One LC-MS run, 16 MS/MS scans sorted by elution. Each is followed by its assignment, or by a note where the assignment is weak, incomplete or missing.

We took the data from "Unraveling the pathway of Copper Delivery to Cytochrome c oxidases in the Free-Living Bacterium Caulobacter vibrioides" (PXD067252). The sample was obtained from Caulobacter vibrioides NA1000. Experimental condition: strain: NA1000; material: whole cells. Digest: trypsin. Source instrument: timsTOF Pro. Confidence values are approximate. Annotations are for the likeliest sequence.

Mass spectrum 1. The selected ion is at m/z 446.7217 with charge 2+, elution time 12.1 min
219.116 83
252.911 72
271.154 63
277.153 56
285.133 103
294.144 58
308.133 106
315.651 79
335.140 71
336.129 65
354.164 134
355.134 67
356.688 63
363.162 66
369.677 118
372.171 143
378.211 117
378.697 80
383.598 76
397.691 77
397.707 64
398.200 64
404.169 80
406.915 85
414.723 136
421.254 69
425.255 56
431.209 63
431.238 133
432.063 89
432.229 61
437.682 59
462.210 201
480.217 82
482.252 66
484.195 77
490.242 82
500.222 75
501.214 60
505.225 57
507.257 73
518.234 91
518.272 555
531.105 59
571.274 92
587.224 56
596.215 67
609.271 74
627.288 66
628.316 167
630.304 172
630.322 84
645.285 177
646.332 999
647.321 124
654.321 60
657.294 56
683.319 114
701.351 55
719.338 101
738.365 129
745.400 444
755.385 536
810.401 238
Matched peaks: {"431.238": "y3+ +HFK", "518.272": "y4+ +S", "646.332": "y5+ +Q", "745.400": "y6+ +V", "277.153": "y2-NH3+", "628.316": "y5-H2O+", "219.116": "a2+", "414.723": "p-CH4SO++", "500.222": "int QSHF"}
What it could be:
- M[Oxidation]VQSHFK [0.98]
Matched intensity: 33%

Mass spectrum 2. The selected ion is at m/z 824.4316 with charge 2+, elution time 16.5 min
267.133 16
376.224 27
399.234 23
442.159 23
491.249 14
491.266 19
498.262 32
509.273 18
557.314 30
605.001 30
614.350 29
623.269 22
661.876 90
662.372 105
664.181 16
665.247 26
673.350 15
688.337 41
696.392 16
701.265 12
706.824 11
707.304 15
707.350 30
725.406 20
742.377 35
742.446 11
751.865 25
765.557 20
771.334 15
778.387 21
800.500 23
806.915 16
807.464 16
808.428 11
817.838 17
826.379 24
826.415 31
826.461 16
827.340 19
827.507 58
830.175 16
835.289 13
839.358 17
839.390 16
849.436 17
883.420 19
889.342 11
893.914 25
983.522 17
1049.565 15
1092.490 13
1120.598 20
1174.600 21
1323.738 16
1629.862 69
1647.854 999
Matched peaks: {"376.224": "y4+", "491.249": "y5+ +D", "849.436": "y8+ +KET", "1049.565": "y10+ +LS", "1120.598": "y11+ +A", "399.234": "b3+ +IER", "742.377": "b14-H2O++"}
What it could be:
- IEREALSKETDAASK [0.90]
Matched intensity: 6%

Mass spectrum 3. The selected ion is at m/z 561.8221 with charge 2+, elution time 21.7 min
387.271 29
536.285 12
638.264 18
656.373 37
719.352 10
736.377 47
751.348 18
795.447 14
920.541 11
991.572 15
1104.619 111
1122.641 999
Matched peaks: {"387.271": "y3+ +VIR", "656.373": "y6+ +PGD", "736.377": "b7+", "795.447": "y7-NH3+", "991.572": "y9-NH3+", "719.352": "b7-NH3+", "1122.641": "p+"}
What it could be:
- NPVRPGDVIR [0.60]

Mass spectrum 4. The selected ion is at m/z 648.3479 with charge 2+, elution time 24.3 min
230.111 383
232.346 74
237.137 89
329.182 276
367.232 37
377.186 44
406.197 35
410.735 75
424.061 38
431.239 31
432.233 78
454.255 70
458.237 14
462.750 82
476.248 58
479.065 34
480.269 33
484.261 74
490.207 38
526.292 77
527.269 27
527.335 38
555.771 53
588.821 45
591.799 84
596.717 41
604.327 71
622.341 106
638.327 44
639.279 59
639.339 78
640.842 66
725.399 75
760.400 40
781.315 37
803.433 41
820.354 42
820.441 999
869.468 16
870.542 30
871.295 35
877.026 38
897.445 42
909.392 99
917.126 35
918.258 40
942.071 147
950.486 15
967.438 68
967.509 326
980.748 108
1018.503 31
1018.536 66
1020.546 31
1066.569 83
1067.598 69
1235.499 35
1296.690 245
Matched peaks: {"454.255": "y4+", "622.341": "y6+ +PA", "820.441": "y8+ +PT", "967.509": "y9+ +F", "484.261": "y9++", "1066.569": "y10+ +V", "230.111": "b2+ +TQ", "329.182": "b3+ +V", "476.248": "b4+ +F", "950.486": "y9-NH3+", "588.821": "y11-H2O++", "458.237": "b4-H2O+", "639.339": "p-H2O++"}
What it could be:
- TQVFPTPAAHAR [0.90]
Matched intensity: 49%

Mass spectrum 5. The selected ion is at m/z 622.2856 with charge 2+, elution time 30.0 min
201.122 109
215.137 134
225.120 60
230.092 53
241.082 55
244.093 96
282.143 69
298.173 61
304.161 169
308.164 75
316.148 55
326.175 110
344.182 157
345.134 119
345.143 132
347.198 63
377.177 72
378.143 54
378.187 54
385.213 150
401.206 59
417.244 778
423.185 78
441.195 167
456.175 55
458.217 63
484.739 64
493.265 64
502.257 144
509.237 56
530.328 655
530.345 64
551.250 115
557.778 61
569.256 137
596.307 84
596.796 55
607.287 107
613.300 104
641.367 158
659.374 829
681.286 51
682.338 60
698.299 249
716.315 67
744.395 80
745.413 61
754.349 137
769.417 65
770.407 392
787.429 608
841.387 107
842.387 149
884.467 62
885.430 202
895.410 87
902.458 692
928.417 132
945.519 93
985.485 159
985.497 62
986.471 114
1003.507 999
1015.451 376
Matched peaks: {"607.287": "y6+", "754.349": "y7+ +F", "841.387": "y8+ +S", "928.417": "y9+ +S", "1015.451": "y10+ +S", "316.148": "b3+ +DIS", "201.122": "a2+"}
What it could be:
- DISSSFNSMGAK [0.90]
Matched intensity: 10%

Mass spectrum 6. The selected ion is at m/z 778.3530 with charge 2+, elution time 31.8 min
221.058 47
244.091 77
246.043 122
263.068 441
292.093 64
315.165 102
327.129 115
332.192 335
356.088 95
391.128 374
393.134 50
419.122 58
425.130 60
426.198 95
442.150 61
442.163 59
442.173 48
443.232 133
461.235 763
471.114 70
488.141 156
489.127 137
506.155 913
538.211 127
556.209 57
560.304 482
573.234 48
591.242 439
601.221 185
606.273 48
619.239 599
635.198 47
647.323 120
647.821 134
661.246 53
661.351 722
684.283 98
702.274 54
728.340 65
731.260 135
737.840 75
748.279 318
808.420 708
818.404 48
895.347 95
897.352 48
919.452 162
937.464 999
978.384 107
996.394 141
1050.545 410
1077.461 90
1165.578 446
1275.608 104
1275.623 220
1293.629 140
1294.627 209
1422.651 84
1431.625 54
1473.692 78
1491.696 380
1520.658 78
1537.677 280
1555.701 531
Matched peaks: {"332.192": "y3+ +QGK", "461.235": "y4+ +E", "560.304": "y5+ +V", "661.351": "y6+ +T", "808.420": "y7+ +F", "937.464": "y8+ +E", "1050.545": "y9+ +I", "1165.578": "y10+ +D", "1293.629": "y11+ +Q", "647.323": "y11++", "263.068": "b2+ +DM[Oxidation]", "391.128": "b3+ +Q", "506.155": "b4+ +D", "619.239": "b5+ +I", "748.279": "b6+ +E", "895.347": "b7+ +F", "996.394": "b8+ +T", "315.165": "y3-NH3+", "919.452": "y8-H2O+", "1275.623": "y11-H2O+", "1422.651": "y12-H2O+", "327.129": "b3-CH4SO+", "488.141": "b4-H2O+", "489.127": "b4-NH3+", "601.221": "b5-H2O+", "684.283": "b6-CH4SO+", "731.260": "b6-NH3+", "978.384": "b8-H2O+", "1077.461": "b9-H2O+", "591.242": "a5+", "1555.701": "p+", "244.091": "int QD", "647.821": "y11++ iso1", "1294.627": "y11+ iso1"}
What it could be:
- DM[Oxidation]QDIEFTVEQGK [0.99]
Matched intensity: 81%

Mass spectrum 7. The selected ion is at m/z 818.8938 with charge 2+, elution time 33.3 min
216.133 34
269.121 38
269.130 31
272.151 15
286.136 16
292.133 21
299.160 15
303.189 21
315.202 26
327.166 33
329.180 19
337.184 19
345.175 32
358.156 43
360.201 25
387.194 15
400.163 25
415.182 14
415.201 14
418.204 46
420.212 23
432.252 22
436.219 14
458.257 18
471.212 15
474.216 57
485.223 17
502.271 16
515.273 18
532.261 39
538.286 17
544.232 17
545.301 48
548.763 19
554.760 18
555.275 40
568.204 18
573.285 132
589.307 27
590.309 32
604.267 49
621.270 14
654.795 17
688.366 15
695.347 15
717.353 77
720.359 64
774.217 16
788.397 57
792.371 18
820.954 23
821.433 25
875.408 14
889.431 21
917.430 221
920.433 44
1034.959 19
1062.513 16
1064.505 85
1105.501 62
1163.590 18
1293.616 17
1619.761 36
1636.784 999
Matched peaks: {"418.204": "y4+", "604.267": "y6+ +AD", "717.353": "y7+ +L", "788.397": "y8+ +A", "917.430": "y9+ +E", "1064.505": "y10+ +F", "216.133": "b2+ +SK", "345.175": "b3+ +E", "474.216": "b4+ +E", "573.285": "b5+ +V", "720.359": "b6+ +F", "920.433": "b8+ +EA", "327.166": "b3-H2O+", "555.275": "b5-H2O+", "1636.784": "p+", "415.182": "int LADD"}
What it could be:
- SKEEVFEALADDGAR [0.99]
Matched intensity: 65%
Apparently also in the isolation window: GALSAMGMDNVSAAGAGR/2 at m/z 818.39, with b4+ 329.180, y6+ 502.271, y7+ 589.307, y12+ 1105.501

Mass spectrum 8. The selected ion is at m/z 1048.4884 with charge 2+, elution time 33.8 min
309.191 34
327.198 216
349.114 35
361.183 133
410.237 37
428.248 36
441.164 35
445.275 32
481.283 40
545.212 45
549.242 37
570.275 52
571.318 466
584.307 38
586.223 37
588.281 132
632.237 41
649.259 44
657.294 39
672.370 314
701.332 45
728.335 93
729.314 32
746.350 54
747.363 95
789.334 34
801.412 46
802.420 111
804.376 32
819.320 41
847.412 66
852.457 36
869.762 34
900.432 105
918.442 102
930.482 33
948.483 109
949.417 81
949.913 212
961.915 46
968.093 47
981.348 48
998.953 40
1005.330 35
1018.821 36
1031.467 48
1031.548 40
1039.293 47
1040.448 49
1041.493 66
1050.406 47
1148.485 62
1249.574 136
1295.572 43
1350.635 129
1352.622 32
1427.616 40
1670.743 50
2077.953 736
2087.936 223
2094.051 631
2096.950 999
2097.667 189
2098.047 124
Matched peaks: {"361.183": "y3+ +DAR", "571.318": "y5+ +PI", "672.370": "y6+ +T", "801.412": "y7+ +E", "948.483": "y8+ +F", "1249.574": "y11+ +ADD", "1350.635": "y12+ +T", "949.417": "y17++", "998.953": "y18++ +V", "327.198": "b3+ +VVQ", "428.248": "b4+ +T", "588.281": "b5+ +C[Carbamidomethyl]", "746.350": "b7+ +SA", "847.412": "b8+ +T", "918.442": "b9+ +A", "1148.485": "b11+ +DD", "1295.572": "b12+ +F", "930.482": "y8-H2O+", "309.191": "b3-H2O+", "410.237": "b4-H2O+", "570.275": "b5-H2O+", "657.294": "b6-H2O+", "728.335": "b7-H2O+", "729.314": "b7-NH3+", "900.432": "b9-H2O+"}
What it could be:
- VVQTC[Carbamidomethyl]SATADDFETPIDAR [0.99]
Matched intensity: 36%

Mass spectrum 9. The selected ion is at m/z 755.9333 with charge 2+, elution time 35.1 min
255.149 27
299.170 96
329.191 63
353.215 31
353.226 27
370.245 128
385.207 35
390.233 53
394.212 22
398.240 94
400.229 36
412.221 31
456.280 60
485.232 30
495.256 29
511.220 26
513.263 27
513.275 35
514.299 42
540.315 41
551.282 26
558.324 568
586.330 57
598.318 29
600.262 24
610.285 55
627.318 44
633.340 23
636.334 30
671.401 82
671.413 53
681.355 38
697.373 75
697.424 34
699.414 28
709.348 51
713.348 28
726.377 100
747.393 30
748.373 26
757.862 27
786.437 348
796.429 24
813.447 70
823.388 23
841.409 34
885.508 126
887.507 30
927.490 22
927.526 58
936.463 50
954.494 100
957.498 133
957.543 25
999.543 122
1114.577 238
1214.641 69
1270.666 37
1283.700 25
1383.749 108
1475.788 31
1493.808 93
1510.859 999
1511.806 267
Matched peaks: {"329.191": "y3+ +PGR", "400.229": "y4+ +A", "586.330": "y6+ +SV", "699.414": "y7+ +L", "927.526": "y9+ +LD", "1283.700": "y12+ +LDQ", "456.280": "b4+", "697.424": "b6+ +QL", "796.429": "y8-H2O+", "633.340": "y12-H2O++", "1510.859": "p+"}
What it could be:
- KVLDQLDLSVAPGR [0.90]
Matched intensity: 26%
Apparently also in the isolation window: AGIGVDNVDIPAATAK/2 at m/z 756.41, with b4+ 299.170, y4+ 390.233, b5+ 398.240, b6+ 513.263, y6+ 558.324, b8+ 726.377, y8+ 786.437, b9+ 841.409, y9+ 885.508, b10+ 954.494, y10+ 999.543, y11+ 1114.577, y13+ 1270.666, y14+ 1383.749

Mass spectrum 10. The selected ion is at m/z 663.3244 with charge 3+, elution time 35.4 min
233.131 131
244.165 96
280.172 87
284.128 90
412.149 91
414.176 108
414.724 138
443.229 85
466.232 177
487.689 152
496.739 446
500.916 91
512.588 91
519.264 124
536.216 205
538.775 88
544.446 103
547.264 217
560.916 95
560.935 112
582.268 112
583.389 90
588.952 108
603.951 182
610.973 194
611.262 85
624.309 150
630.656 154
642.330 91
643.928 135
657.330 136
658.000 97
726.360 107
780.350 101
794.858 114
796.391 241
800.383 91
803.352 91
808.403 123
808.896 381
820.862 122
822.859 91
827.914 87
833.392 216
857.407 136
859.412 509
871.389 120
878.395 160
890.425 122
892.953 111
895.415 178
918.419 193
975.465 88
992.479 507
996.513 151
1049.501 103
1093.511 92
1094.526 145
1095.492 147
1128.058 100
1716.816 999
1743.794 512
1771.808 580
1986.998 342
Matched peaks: {"466.232": "y4+", "895.415": "y8+", "992.479": "y9+ +P", "496.739": "y9++", "1093.511": "y10+ +T", "547.264": "y10++", "808.403": "y14++", "1716.816": "y15+ +T", "796.391": "b7+", "996.513": "b9+ +VT", "878.395": "y8-NH3+", "244.165": "a3+", "657.330": "p-H2O+++"}
What it could be:
- TGITYM[Oxidation]LVTPADDKGFDK [0.90]
Matched intensity: 31%

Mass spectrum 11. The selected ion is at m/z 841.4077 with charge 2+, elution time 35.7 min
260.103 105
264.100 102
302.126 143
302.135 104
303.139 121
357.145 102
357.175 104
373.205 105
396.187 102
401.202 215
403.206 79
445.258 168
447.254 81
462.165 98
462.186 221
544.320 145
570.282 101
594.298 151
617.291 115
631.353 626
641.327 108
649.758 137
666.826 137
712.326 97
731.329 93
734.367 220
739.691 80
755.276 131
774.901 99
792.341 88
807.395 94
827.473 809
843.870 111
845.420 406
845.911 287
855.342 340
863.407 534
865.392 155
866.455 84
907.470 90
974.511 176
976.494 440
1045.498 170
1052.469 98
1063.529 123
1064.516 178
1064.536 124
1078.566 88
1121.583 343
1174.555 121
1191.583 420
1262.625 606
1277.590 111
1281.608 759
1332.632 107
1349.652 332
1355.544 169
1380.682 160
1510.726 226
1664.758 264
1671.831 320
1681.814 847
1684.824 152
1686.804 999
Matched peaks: {"445.258": "y5+", "544.320": "y6+ +V", "631.353": "y7+ +S", "827.473": "y9+ +PV", "974.511": "y10+ +M[Oxidation]", "1121.583": "y11+ +F", "1281.608": "y12+ +C[Carbamidomethyl]", "1380.682": "y13+ +V", "302.135": "b3+ +TAE", "401.202": "b4+ +V", "855.342": "b7+ +C[Carbamidomethyl]FM[Oxidation]", "1681.814": "p+"}
What it could be:
- TAEVC[Carbamidomethyl]FM[Oxidation]PVSVGGGVR [0.99]
Matched intensity: 33%

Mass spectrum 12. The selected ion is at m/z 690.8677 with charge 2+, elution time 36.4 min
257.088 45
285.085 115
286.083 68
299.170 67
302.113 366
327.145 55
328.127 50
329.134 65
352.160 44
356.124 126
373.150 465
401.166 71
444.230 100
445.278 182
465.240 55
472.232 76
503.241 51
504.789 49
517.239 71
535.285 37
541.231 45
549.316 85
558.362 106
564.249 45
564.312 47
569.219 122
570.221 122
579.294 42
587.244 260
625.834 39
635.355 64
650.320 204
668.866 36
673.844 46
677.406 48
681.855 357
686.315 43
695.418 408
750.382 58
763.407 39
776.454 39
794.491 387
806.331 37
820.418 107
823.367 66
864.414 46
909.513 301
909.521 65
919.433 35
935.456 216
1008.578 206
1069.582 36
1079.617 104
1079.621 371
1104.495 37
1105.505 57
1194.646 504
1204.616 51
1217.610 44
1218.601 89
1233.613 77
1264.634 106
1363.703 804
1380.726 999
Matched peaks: {"445.278": "y4+", "558.362": "y5+ +L", "695.418": "y6+ +H", "794.491": "y7+ +V", "909.513": "y8+ +D", "1008.578": "y9+ +V", "504.789": "y9++", "1079.621": "y10+ +A", "1194.646": "y11+ +D", "302.113": "b2+ +WD", "373.150": "b3+ +A", "587.244": "b5+ +VD", "686.315": "b6+ +V", "823.367": "b7+ +H", "517.239": "b9-NH3++", "1104.495": "b10-NH3+", "1217.610": "b11-NH3+", "681.855": "p-H2O++", "1380.726": "p+", "299.170": "int LNA", "352.160": "int DVH", "401.166": "int DAVD"}
What it could be:
- WDAVDVHLNALK [0.99]
Matched intensity: 59%

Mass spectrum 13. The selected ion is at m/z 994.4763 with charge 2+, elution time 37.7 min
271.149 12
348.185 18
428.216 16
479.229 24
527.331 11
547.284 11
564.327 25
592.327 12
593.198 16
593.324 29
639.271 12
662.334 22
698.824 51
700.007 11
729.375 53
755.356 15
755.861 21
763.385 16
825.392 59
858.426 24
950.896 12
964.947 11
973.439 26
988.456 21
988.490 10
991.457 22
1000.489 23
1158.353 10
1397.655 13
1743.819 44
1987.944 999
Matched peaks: {"662.334": "y6+", "825.392": "y7+ +Y", "988.456": "y8+ +Y", "698.824": "y12++", "755.356": "y13++ +L", "1743.819": "y15+ +YA", "479.229": "b4+", "592.327": "b5+ +L", "729.375": "b6+ +H", "858.426": "b7+ +E", "1000.489": "b9+ +AA", "1397.655": "b12+ +YYA", "1987.944": "p+", "755.861": "y13++ iso1"}
What it could be:
- MLYALHEAAYYASTPMR [0.99]
Matched intensity: 84%

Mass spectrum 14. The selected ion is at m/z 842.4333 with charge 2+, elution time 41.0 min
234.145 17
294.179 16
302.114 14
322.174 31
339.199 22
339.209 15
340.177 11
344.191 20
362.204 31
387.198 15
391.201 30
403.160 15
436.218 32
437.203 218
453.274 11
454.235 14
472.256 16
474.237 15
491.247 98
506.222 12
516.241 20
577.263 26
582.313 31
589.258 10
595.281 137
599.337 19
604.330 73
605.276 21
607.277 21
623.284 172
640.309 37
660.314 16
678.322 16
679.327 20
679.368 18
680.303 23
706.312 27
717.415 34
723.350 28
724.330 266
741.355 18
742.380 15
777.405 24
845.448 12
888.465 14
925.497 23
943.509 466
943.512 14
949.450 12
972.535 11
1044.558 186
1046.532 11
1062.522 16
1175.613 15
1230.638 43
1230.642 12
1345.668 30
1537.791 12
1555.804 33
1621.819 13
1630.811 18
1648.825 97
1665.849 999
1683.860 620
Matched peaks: {"234.145": "y2+ +SK", "362.204": "y3+ +Q", "491.247": "y4+ +E", "604.330": "y5+ +L", "717.415": "y6+ +L", "943.509": "y8+ +PE", "472.256": "y8++", "1044.558": "y9+ +T", "1230.638": "y10+ +W", "1345.668": "y11+ +D", "1555.804": "y13+ +PL", "339.199": "b3+ +QPL", "454.235": "b4+ +D", "640.309": "b5+ +W", "741.355": "b6+ +T", "344.191": "y3-H2O+", "925.497": "y8-H2O+", "1537.791": "y13-H2O+", "322.174": "b3-NH3+", "436.218": "b4-H2O+", "437.203": "b4-NH3+", "623.284": "b5-NH3+", "723.350": "b6-H2O+", "724.330": "b6-NH3+", "949.450": "b8-H2O+", "1062.522": "b9-H2O+", "1175.613": "b10-H2O+", "1683.860": "p+", "302.114": "int DW", "403.160": "int DWT", "453.274": "int PELL", "582.313": "int PELLE"}
What it could be:
- QPLDWTPELLEQSK [0.99]
Matched intensity: 61%

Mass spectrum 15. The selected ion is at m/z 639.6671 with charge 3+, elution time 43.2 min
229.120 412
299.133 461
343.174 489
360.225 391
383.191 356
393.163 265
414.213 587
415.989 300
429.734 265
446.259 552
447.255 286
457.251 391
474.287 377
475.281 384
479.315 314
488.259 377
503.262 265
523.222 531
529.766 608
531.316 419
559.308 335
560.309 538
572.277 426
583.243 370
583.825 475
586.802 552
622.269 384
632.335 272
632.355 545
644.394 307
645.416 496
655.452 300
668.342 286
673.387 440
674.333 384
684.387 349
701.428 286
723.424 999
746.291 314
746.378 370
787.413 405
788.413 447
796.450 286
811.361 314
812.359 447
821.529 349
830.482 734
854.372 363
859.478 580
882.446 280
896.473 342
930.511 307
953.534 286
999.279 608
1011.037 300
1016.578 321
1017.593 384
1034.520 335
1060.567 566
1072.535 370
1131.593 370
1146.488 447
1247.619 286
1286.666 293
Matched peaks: {"446.259": "y4+", "632.335": "y5+ +W", "746.378": "y6+ +N", "859.478": "y7+ +L", "930.511": "y8+ +A", "488.259": "b4+", "559.308": "b5+ +A", "787.413": "b7+ +LD", "429.734": "b8++ +A", "529.766": "b10++ +EA", "457.251": "y8-NH3++"}
What it could be:
- RM[Oxidation]ALALDAEALNWLADK [0.98]
Matched intensity: 17%

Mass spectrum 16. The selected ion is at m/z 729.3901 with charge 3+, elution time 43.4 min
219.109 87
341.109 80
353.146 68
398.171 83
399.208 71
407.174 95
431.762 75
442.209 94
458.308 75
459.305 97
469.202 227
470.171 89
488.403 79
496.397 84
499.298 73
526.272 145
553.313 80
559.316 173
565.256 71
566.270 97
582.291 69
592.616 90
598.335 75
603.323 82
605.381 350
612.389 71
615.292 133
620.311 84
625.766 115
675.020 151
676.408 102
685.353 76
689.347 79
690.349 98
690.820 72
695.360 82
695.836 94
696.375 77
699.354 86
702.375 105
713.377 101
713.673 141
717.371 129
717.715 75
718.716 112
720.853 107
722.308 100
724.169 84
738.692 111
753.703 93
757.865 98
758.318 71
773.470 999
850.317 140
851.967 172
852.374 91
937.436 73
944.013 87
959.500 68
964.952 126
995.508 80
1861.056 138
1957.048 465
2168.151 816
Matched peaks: {"458.308": "y4+", "605.381": "y5+ +F", "676.408": "y6+ +A", "773.470": "y7+ +P", "559.316": "y10++ +WGT", "1957.048": "y18+", "398.171": "b4-NH3+", "469.202": "b5-NH3+", "582.291": "b6-NH3+", "695.360": "b7-NH3+", "995.508": "b9-NH3+", "526.272": "b10-H2O++", "407.174": "int YGW", "442.209": "int WGTP"}
What it could be:
- QTANALLHYGWGTPAFVLAR [0.90]
Matched intensity: 36%